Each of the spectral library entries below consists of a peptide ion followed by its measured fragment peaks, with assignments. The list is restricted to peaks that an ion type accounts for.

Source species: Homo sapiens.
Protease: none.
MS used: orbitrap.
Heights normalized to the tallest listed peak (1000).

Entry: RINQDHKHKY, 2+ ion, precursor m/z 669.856
(110.072,171) "Imm-H", (266.161,386) "int. HK", (293.150,49) "y2-NH3", (310.177,255) "y2", (384.239,13) "b3"
(394.256,20) "int. KHK", (403.221,11) "int. HKH", (429.226,18) "y3-H2O", (446.741,82) "b7++", (447.236,316) "y3"
(512.295,24) "b4", (531.314,41) "int. HKHK", (570.312,23) "b9-H2O++", (575.333,38) "y4", (610.296,97) "b5-NH3"
(627.322,659) "b5", (712.389,104) "y5", (736.383,25) "a6", (747.355,22) "b6-NH3", (764.380,183) "b6"
(874.467,42) "b7-H2O", (875.452,118) "b7-NH3", (892.477,602) "b7", (1001.537,152) "a8", (1011.523,610) "b8-H2O"
(1029.535,282) "b8", (1140.612,83) "b9-NH3", (1157.630,561) "b9", (1338.704,1000) "p"
P(correct): 0.99